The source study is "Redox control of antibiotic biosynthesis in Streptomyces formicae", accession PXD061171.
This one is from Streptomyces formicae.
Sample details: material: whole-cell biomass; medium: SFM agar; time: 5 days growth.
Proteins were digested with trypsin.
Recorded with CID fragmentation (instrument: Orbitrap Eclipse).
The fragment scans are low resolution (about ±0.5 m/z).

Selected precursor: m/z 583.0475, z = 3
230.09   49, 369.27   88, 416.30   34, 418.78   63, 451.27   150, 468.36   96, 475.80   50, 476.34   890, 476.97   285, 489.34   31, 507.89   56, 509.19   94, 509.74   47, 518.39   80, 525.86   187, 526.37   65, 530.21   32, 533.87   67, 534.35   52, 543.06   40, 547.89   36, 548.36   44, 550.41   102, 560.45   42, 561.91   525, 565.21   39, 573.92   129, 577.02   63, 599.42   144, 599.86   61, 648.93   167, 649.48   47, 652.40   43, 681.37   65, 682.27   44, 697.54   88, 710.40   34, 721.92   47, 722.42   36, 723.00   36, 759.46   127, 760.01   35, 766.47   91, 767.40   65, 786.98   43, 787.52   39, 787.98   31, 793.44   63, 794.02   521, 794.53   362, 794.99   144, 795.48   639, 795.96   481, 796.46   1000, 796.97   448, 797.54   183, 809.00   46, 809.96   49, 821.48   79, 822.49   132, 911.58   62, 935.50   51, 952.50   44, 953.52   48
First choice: (tmtpro)-K(tmtpro)VDVFVK(tmtpro)
Match confidence: 99%
Formula: C64[13C]21H142N12[15N]6O19 | Calculated mass: 1746.1225 Da | Cleavages seen: 6 of 6 | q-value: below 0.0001 | Protein: Small ribosomal subunit protein uS11 (rpsK, A0A291QDQ8) | Residues: 86-92 | Taxon: Streptomyces formicae | Order not shown by the fragments: none
Peaks accounted for: 451.27 = y1, 550.41 = y2, 697.54 = y3, 796.46 = y4, 911.58 = y5, 369.27 = b1 2+, 476.34 = b3 2+, 525.86 = b4 2+, 599.42 = b5 2+, 648.93 = b6 2+